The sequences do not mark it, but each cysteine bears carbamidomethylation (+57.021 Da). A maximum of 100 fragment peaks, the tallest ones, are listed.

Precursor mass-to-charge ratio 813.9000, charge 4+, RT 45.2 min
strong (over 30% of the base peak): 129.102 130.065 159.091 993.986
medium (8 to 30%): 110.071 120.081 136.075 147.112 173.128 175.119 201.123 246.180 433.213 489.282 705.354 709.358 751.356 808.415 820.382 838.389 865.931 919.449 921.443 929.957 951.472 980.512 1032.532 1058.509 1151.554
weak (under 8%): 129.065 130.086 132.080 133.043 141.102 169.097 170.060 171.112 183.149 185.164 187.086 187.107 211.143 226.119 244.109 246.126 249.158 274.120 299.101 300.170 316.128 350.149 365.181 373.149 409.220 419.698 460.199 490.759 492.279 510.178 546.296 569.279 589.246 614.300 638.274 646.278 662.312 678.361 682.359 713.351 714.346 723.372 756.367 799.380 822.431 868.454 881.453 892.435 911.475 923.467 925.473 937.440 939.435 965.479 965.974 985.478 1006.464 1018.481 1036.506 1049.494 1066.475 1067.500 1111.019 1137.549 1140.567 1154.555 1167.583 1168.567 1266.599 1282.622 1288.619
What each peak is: 147.112 -> y1 +K; 246.180 -> y2 +V; 489.282 -> y4 +GW; 705.354 -> y6 +SE; 820.382 -> y7 +D; 919.449 -> y8 +V; 1032.532 -> y9 +L; 808.415 -> y14^2; 865.931 -> y15^2 +N[Deamidated]; 929.957 -> y16^2 +Q; 965.479 -> y17^2 +A; 993.986 -> y18^2 +G; 1058.509 -> y19^2 +E; 1151.554 -> y20^2 +W; 201.123 -> b2 +SI; 492.279 -> b4 +KY; 678.361 -> b5 +W; 838.389 -> b6 +C; 419.698 -> b6^2; 951.472 -> b7 +L; 1137.549 -> b8 +W; 569.279 -> b8^2; 1266.599 -> b9 +E; 662.312 -> b10^2 +G; 1111.019 -> b18^2; 129.102 -> y1-18; 130.086 -> y1-17; 921.443 -> y16-17^2; 985.478 -> y18-17^2; 1049.494 -> y19-18^2; 173.128 -> a2; 129.065 -> int. GA; 183.149 -> int. PL-28; 211.143 -> int. PL; 244.109 -> int. GW; 246.126 -> int. CL-28; 274.120 -> int. CL; 300.170 -> int. LW; 316.128 -> int. WE; 350.149 -> int. YW; 373.149 -> int. WEG; 460.199 -> int. WCL; 510.178 -> int. YWC; 589.246 -> int. CLWE; 638.274 -> int. KYWC; 646.278 -> int. WCLW; 133.043 -> imm C(cam); 136.075 -> imm Y; 159.091 -> imm W; 965.974 -> y17^2+i
Match: SIKYWCLWEGAQN[Deamidated]GRCPLLVDSEGWVK (very high)
Matched intensity: 69%
From protein: Polymeric immunoglobulin receptor (PIGR, P01833)
Location: 380-406
Order not shown by the fragments: S1-I2, K3-Y4, G14-L18, S22-E23, G24-W25

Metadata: Derived from Homo sapiens. Recorded for this sample: material: urine; clinical group: healthy; extract: protein fraction (ultrafiltration retentate, digested); fraction: fraction 7-9; method: LC-MS/MS, Q Exactive. Fragmentation = HCD.